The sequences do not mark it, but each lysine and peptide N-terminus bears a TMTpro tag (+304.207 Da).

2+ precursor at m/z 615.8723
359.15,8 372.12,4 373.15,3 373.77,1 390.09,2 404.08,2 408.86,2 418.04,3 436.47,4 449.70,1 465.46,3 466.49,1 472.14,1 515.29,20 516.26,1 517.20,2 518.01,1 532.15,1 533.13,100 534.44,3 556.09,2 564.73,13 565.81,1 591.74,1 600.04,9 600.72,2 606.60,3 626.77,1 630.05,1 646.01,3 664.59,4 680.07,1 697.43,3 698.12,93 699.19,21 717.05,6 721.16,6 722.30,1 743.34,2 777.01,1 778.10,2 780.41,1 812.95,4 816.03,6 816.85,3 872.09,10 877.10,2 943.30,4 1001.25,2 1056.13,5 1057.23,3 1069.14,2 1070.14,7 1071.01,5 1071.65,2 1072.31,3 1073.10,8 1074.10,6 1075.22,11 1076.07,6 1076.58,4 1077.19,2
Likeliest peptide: LDPIEALR
ID confidence: secure, 98%
Theoretical neutral mass: 1229.7304 Da
Mass error: -0.3 ppm
Share of listed intensity explained: 60%
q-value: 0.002
Measured neutral mass: 1229.730 Da
Order not fixed by the main ion series: P3-E5, L7-R8
Fragment matches: [(359.15, "y3"), (390.09, "a1"), (418.04, "b1"), (515.29, "b2-H2O"), (516.26, "b2-H2O iso1"), (533.13, "b2"), (698.12, "y6"), (699.19, "y6 iso1"), (872.09, "b5"), (943.30, "b6")]

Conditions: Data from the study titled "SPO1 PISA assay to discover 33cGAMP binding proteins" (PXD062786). The sample was obtained from Bacillus phage SPO1. Sample details: material: phage-infected cell lysate; extract: soluble protein after heat treatment (PISA); multiplexed conditions: buffer control, 3′3′-cGAMP 200 µM, 3′3′-cGG 200 µM; heat gradient 48–58 °C. Cleavage enzyme: trypsin. Setup: Orbitrap Eclipse, CID. Fragment masses are of low resolution, good to about 0.5 m/z.